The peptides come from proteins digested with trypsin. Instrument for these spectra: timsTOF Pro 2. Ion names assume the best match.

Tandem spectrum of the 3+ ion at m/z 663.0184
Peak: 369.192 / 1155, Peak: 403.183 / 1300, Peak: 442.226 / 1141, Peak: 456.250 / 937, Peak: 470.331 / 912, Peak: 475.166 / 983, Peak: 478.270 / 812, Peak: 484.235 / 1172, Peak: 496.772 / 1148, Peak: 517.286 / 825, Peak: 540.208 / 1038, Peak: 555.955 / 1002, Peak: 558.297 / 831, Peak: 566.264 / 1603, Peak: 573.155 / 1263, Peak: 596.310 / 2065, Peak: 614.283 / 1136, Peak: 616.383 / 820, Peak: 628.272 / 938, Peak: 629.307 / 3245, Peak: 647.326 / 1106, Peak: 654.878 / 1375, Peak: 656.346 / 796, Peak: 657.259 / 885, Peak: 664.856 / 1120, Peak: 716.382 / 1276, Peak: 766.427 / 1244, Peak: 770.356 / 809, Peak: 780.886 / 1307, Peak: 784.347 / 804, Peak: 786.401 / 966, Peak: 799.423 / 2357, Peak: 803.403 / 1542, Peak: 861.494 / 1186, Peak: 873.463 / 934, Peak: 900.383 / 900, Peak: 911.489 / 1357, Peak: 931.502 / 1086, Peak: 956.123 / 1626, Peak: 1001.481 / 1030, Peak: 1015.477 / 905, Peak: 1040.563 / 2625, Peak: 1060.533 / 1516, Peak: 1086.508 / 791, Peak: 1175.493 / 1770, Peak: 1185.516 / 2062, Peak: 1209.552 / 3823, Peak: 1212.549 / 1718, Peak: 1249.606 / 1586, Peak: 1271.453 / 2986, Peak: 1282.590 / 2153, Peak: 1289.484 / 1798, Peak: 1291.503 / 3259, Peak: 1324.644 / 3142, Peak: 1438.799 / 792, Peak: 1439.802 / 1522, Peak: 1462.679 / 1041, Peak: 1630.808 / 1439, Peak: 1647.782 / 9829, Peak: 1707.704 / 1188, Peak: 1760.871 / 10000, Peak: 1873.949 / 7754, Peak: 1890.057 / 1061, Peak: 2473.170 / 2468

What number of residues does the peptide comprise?
17 residues long.

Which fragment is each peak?
y5 = 647.326 | y7 = 803.403 | y8 = 931.502 | y9 = 1060.533 | y13^2 = 780.886 | y14 = 1647.782 | y15 = 1760.871 | y16 = 1873.949 | y5-H2O = 629.307 | y7-NH3 = 786.401 | int SEEE = 475.166

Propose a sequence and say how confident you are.
LLLSEEEIEKGVEIEEK
ID confidence: 99%
Other possibilities: none in contention

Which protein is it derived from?
Phosphopantothenate--cysteine ligase (PPCS, Q9HAB8), residues 278 to 294.

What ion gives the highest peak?
The ion at m/z 1760.871 is y15, corresponding to the last 15 residues (LSEEEIEKGVEIEEK), charge 1+.

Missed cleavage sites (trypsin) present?
1 found, after K10.

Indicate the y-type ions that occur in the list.
y5, y7, y8, y9, y13, y14, y15 and y16.